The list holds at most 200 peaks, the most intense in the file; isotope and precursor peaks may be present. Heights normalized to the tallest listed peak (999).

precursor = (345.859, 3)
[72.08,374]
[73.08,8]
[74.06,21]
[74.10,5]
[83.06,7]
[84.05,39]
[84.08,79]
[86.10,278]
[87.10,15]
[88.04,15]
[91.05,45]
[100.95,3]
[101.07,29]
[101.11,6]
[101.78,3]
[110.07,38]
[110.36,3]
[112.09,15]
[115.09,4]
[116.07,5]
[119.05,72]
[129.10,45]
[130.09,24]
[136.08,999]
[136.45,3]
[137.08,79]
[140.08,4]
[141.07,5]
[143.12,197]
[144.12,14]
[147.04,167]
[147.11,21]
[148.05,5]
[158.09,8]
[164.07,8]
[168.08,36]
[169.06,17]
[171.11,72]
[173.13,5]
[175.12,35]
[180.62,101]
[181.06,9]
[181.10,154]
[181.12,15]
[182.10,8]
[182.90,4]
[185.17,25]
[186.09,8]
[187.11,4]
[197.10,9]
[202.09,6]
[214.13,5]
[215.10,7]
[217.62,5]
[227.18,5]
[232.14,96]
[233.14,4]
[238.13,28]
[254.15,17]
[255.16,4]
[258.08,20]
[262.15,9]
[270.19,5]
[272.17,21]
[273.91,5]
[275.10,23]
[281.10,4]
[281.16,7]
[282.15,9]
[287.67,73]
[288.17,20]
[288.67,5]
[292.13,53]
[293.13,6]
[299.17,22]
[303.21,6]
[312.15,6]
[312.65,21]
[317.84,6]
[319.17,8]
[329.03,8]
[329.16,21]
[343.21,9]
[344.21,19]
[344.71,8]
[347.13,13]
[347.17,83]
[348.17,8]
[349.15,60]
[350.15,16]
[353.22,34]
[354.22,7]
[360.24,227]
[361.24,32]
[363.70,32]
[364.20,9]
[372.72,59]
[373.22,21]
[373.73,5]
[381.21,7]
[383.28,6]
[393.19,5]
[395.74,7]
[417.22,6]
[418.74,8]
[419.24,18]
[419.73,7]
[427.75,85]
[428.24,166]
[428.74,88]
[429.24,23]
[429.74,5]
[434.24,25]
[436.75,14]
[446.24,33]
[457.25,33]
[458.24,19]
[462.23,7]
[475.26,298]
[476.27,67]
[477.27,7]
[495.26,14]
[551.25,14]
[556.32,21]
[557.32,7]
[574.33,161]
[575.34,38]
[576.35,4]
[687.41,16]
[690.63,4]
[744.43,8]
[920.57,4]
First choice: YQGLVDGRK (firm, 99%)
Protein: Hypermethylated in cancer 2 protein (HIC2, Q96JB3)
Taxon: Homo sapiens
Order taken from the database: none
Peak identities:
* 136.08 = imm. Y
* 72.08 = imm. V
* 475.26 = y4+
* 86.10 = imm. L/I
* 360.24 = y3+
* 143.12 = internal-GL-CO
* 428.24 = y8-NH3++
* 574.33 = y5+
* 180.62 = y3++
* 428.74 = y8-NH3++ M+1
* 427.75 = y8-H2O++
* 137.08 = imm. Y M+1
* 84.08 = imm. K-NH3
* 287.67 = y5++
* 171.11 = internal-GL
* 476.27 = y4+ M+1
* 349.15 = b3+
* 372.72 = y7++
* 292.13 = b2+
* 129.10 = y1-H2O+
* 84.05 = imm. Q-NH3
* 457.25 = y4-H2O+
* 361.24 = y3+ M+1
* 101.07 = imm. Q
* 238.13 = y4++
* 434.24 = a4+
* 130.09 = y1-NH3+
* 429.24 = y8-NH3++ M+2
* 275.10 = b2-NH3+
* 299.17 = internal-QGL
* 556.32 = y5-H2O+
* 74.06 = y1++
* 329.16 = internal-DGR
* 147.11 = y1+
* 373.22 = y7++ M+1
* 288.17 = y5++ M+1
* 458.24 = y4-NH3+
* 344.21 = y6++
* 687.41 = y6+
* 350.15 = b3+ M+1
* 112.09 = imm. R-NH3
* 87.10 = imm. L/I M+1
* 181.12 = y3++ M+1
* 88.04 = imm. D
* 144.12 = internal-GL-CO M+1
* 436.75 = y8++
* 343.21 = y3-NH3+
* 73.08 = imm. V M+1
* 186.09 = internal-QG
* 158.09 = internal-QG-CO
* 344.71 = y6++ M+1
* 462.23 = b4+
* 215.10 = internal-VD
* 293.13 = b2+ M+1
* 101.11 = imm. K
* 303.21 = y2+
* 429.74 = y8-NH3++ M+3
* 214.13 = internal-GR
* 373.73 = y7++ M+2
* 288.67 = y5++ M+2
* 187.11 = internal-VD-CO

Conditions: The sample was sourced from Homo sapiens. The sample: treatment: SP1 motif DNA; method: label-free; reduction/alkylation: TCEP and MMTS. Protease for the digest: trypsin. Precursors were fragmented using HCD.